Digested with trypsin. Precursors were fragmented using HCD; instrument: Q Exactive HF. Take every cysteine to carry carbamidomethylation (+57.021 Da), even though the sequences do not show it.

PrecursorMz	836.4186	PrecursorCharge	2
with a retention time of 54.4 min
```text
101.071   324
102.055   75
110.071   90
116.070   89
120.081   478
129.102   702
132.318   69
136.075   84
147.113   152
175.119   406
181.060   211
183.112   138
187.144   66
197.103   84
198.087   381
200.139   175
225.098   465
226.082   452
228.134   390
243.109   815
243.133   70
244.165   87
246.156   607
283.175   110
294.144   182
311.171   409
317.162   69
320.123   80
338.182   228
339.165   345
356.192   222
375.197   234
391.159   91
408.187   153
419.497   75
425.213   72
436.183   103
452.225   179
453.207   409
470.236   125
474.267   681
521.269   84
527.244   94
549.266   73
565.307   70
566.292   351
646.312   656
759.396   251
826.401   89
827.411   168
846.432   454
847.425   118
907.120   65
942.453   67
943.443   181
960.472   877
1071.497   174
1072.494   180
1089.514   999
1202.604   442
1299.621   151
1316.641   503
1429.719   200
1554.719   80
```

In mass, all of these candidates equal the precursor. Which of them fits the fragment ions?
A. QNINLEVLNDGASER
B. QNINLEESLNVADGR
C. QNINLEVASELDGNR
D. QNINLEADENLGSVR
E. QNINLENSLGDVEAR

E; QNINLENSLGDVEAR. Matched b and y fragment ions: 9 for A, 9 for B, 9 for C, 9 for D and 16 for E.

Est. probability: 99%
Peak annotations: 101.071 [a1] | 102.055 [Imm-E] | 175.119 [y1] | 200.139 [int NI-CO] | 225.098 [b2-H2O] | 226.082 [b2-NH3] | 228.134 [int NI] | 243.109 [b2] | 243.133 [int LE] | 246.156 [y2] | 338.182 [b3-H2O] | 339.165 [b3-NH3] | 356.192 [b3] | 375.197 [y3] | 452.225 [b4-H2O] | 453.207 [b4-NH3] | 470.236 [b4] | 474.267 [y4] | 565.307 [b5-H2O] | 566.292 [b5-NH3] | 646.312 [y6] | 759.396 [y7] | 826.401 [b7] | 827.411 [precursor-H2O^2+] | 846.432 [y8] | 942.453 [y9-H2O] | 943.443 [y9-NH3] | 960.472 [y9] | 1071.497 [y10-H2O] | 1072.494 [y10-NH3] | 1089.514 [y10] | 1202.604 [y11] | 1299.621 [y12-NH3] | 1316.641 [y12] | 1429.719 [y13]